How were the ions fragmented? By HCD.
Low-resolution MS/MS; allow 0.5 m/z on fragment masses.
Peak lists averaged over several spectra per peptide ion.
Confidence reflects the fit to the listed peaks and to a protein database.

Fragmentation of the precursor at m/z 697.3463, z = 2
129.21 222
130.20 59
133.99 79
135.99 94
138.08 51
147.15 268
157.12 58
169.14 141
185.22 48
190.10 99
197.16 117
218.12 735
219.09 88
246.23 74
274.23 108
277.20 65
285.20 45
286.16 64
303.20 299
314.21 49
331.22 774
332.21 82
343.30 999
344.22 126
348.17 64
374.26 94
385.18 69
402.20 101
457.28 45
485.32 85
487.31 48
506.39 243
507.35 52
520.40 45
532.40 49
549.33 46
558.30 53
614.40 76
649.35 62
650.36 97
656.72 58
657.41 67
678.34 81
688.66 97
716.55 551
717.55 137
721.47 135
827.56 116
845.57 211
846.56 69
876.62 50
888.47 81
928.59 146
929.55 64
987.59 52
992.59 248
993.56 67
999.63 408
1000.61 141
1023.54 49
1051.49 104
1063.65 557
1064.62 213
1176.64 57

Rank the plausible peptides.
C[Carbamidomethyl]GIAM[Oxidation]EPLYPVK
Confidence: 99%

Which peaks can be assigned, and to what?
343.30 -> y3; 331.22 -> b3; 218.12 -> b2; 1063.65 -> y9; 716.55 -> y6; 303.20 -> a3; 147.15 -> y1; 992.59 -> y8; 506.39 -> y4; 129.21 -> y1-H2O; 1064.62 -> y9 M+1; 845.57 -> y7; 717.55 -> y6 M+1; 827.56 -> y7-H2O; 1051.49 -> b9; 402.20 -> b4; 190.10 -> a2; 688.66 -> prec-H2O++; 650.36 -> a6; 374.26 -> a4; 678.34 -> b6; 888.47 -> b8; 246.23 -> y2; 846.56 -> y7 M+1; 385.18 -> b4-NH3; 993.56 -> y8 M+1; 1176.64 -> y10; 507.35 -> y4 M+1; 314.21 -> b3-NH3; 1023.54 -> a9; 549.33 -> b5